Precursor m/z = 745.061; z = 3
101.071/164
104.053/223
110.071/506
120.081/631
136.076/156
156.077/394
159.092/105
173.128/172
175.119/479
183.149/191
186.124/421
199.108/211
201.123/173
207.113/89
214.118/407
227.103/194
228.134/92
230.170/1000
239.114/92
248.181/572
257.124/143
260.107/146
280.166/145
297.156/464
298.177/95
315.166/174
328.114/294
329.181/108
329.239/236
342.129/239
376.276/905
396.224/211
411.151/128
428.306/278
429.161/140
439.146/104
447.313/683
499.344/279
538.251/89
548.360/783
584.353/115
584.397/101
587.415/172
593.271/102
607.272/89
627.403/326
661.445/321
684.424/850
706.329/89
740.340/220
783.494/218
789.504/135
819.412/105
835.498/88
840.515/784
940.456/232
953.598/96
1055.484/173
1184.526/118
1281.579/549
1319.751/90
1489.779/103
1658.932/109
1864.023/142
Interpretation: NVTVQPDDPISFMQLTAK[+229.1629]
Certainty: probable
Calculated monoisotopic mass: 2232.1663 Da | Matched intensity: 42% | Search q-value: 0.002 | From protein: Coatomer subunit beta (COPB1, P53618) | Position in protein: 662-679 | Taxon: Homo sapiens | Residues the ladder does not order: N1-V2, V4-M13
Annotated peaks:
101.071/164 [Q immonium]
104.053/223 [M immonium]
110.071/506 [?]
120.081/631 [F immonium]
136.076/156 [?]
156.077/394 [?]
159.092/105 [?]
173.128/172 [?]
175.119/479 [?]
183.149/191 [?]
186.124/421 [a2]
199.108/211 [?]
201.123/173 [?]
207.113/89 [?]
214.118/407 [b2]
227.103/194 [?]
228.134/92 [?]
230.170/1000 [whole tag]
239.114/92 [?]
248.181/572 [?]
257.124/143 [?]
260.107/146 [?]
280.166/145 [int. PIS-H2O]
297.156/464 [b3-H2O]
298.177/95 [int. PIS]
315.166/174 [b3]
328.114/294 [int. PDD]
329.181/108 [int. TVQ]
329.239/236 [?]
342.129/239 [?]
376.276/905 [y1]
396.224/211 [b4-H2O]
411.151/128 [?]
428.306/278 [?]
429.161/140 [?]
439.146/104 [?]
447.313/683 [y2]
499.344/279 [?]
538.251/89 [int. PDDPI]
548.360/783 [y3]
584.353/115 [?]
584.397/101 [?]
587.415/172 [?]
593.271/102 [?]
607.272/89 [?]
627.403/326 [?]
661.445/321 [y4]
684.424/850 [?]
706.329/89 [?]
740.340/220 [?]
783.494/218 [?]
789.504/135 [y5]
819.412/105 [?]
835.498/88 [?]
840.515/784 [?]
940.456/232 [?]
953.598/96 [?]
1055.484/173 [?]
1184.526/118 [?]
1281.579/549 [?]
1319.751/90 [?]
1489.779/103 [?]
1658.932/109 [?]
1864.023/142 [?]

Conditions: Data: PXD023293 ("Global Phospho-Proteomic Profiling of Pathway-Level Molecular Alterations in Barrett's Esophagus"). This sample is of Homo sapiens origin. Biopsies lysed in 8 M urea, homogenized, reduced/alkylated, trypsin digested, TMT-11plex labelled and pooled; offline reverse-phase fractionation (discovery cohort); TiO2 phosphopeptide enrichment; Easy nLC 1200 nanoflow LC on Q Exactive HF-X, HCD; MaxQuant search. Conditions of this sample: material: esophageal biopsy; multiplexed: Barrett's esophagus, paired adjacent normal and non-Barrett's control biopsies. Peptides were generated by digestion with trypsin. The mass spectrometer used for acquisition was Q Exactive HF-X. The peak lists were processed by MaxQuant, which moves fragments of known charge to their 1+ m/z.